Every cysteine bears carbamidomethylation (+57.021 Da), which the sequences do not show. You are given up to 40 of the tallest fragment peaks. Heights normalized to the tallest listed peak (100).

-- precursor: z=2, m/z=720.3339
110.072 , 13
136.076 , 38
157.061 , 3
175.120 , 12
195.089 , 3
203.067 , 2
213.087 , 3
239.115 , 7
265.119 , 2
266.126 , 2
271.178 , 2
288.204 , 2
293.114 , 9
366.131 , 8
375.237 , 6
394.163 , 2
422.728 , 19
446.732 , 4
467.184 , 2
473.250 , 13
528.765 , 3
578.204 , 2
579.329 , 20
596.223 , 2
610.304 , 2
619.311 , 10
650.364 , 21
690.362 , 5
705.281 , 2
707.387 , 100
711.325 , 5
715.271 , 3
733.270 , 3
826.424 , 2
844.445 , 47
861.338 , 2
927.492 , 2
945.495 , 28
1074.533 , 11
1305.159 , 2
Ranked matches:
  SDYETHGAGFSIR | 99%
Calculated mass: 1438.6477 Da; Mass error: +3.8 ppm; Intensity explained: 92%; Bond coverage: 10 of 12; From protein: Neuropilin-1 (NRP1, O14786); Protein positions: 125-137; Species: Homo sapiens
Interpreted peaks: 110.07: immonium H, 136.08: immonium Y, 175.12: y1, 195.09: internal HG, 203.07: b2, 239.12: internal TH, 265.12: internal YE-CO, 266.13: internal HGA, 271.18: y2-NH3, 288.20: y2, 293.11: internal YE, 366.13: b3, 375.24: y3, 394.16: internal YET, 422.73: y8^2+, 473.25: y9^2+, 528.77: y10-H2O^2+, 579.33: y5, 596.22: b5, 610.30: y11-H2O^2+, 650.36: y6, 690.36: y7-NH3, 707.39: y7, 711.33: precursor-H2O^2+, 715.27: b6-H2O, 844.45: y8, 861.34: b8, 927.49: y9-H2O, 945.50: y9, 1074.53: y10

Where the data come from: In terms of species, the sample is from Homo sapiens. Note that fragmentation was by HCD.